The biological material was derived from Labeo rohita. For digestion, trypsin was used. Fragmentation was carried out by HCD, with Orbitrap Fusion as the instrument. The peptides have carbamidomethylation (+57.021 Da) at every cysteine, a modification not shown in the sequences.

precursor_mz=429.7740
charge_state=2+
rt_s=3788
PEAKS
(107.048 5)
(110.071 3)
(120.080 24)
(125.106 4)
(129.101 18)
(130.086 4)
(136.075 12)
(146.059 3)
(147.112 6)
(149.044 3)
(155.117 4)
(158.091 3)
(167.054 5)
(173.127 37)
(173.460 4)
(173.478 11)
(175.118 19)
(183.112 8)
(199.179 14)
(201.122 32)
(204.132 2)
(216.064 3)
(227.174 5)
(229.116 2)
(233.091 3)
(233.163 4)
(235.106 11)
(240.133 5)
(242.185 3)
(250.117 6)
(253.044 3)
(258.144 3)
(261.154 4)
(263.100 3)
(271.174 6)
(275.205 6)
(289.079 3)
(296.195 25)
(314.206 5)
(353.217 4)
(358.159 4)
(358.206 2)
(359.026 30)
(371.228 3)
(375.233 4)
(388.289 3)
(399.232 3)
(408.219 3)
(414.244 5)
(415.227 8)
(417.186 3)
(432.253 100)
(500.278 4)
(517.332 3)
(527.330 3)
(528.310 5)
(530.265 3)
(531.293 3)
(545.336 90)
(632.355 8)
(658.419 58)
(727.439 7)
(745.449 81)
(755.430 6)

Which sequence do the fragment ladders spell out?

The precursor has m/z 429.7740 and charge 2+, which gives a neutral mass of 857.533 Da.

Stepping through the y ions from the C-terminus, beginning from water plus a proton (19.018):
y1 175.118: +156.100 = R
y3 375.233: +200.115 = a gap that could be L/I + S, or T + V
y4 432.253: +57.020 = G
y5 545.336: +113.083 = L/I
y6 658.419: +113.083 = L/I
y7 745.449: +87.030 = S
Last y -> MH+ (whole peptide): 113.09 = L/I

b series, reading in from the N-terminus, initial value a proton (1.007):
b2 201.122: +200.115 = a gap that could be L/I + S, or T + V
b3 314.206: +113.084 = L/I

What the steps support is LSLLG<200.115>R; they leave the rest open. L stands for leucine or isoleucine, which have the same mass.

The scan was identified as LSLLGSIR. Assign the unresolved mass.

SI weighs 200.116, for the gap of 200.115.
The peptide's calculated mass is 857.533 Da.

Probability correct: 99%
Peak identities: 432.253 = y4 | 545.336 = y5 | 745.449 = y7 | 658.419 = y6 | 173.127 = a2 | 201.122 = b2 | 296.195 = b3-H2O | 175.118 = y1 | 199.179 = internal LL-CO | 183.112 = b2-H2O | 415.227 = y4-NH3 | 727.439 = y7-H2O | 271.174 = y2-NH3 | 227.174 = internal LL | 240.133 = internal LGS-H2O | 314.206 = b3 | 414.244 = y4-H2O | 528.310 = y5-NH3 | 375.233 = y3 | 371.228 = internal SLLG | 158.091 = y1-NH3 | 258.144 = internal LGS | 527.330 = y5-H2O | 358.206 = y3-NH3